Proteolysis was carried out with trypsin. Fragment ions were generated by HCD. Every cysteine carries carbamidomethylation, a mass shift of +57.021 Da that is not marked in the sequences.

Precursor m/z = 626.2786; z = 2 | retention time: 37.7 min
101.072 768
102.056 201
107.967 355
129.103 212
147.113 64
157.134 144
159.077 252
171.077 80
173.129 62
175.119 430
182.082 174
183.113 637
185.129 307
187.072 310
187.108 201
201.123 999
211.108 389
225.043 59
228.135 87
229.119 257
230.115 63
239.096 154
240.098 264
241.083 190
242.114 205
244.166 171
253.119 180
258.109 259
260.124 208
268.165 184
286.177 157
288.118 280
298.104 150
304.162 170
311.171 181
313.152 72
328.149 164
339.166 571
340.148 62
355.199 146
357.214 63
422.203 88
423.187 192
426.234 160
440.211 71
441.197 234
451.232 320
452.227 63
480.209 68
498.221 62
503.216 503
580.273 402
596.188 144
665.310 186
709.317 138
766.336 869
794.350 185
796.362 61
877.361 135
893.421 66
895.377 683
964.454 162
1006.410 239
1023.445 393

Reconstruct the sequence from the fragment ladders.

The neutral mass calculated from the precursor m/z 626.2786 and charge 2+ is 1250.543 Da.

The y-ion series, read from the C-terminus, with a start of 19.018 (water plus a proton):
y1 175.119: +156.101 = R
y2 304.162: +129.043 = E
y3 451.232: +147.070 = F
y4 580.273: +129.041 = E
y5 709.317: +129.044 = E
y6 766.336: +57.019 = G
y7 895.377: +129.041 = tentatively E
y8 1023.445: +128.068 = Q
Delta (MH+ - last y): 228.10 = a gap that may be D + L/I, or E + V, or M + P, or N + N (this step gives no order)

Reading, N- to C-terminus: <gap 228.10>Q<gap 129.041>GEEFER (unresolved stretches are given as masses).

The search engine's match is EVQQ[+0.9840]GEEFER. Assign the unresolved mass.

228.10 = EV (calculated 228.111)
129.041 = Q[+0.9840] (calculated 129.043)
Total: 1250.542 Da calculated, 1250.543 Da from the precursor.

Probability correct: 0.99
Annotated peaks: [(101.07, "immonium Q"), (102.06, "a1"), (159.08, "Q[+0.9840]G-CO internal"), (175.12, "y1"), (187.07, "Q[+0.9840]G internal"), (201.12, "a2"), (211.11, "b2-H2O"), (228.14, "VQ internal"), (229.12, "b2"), (230.12, "QQ[+0.9840]-CO internal"), (258.11, "QQ[+0.9840] internal"), (304.16, "y2"), (339.17, "b3-H2O"), (340.15, "b3-NH3"), (451.23, "y3"), (503.22, "y8-H2O²⁺"), (580.27, "y4"), (709.32, "y5"), (766.34, "y6"), (877.36, "y7-H2O"), (895.38, "y7"), (1006.41, "y8-NH3"), (1023.45, "y8")]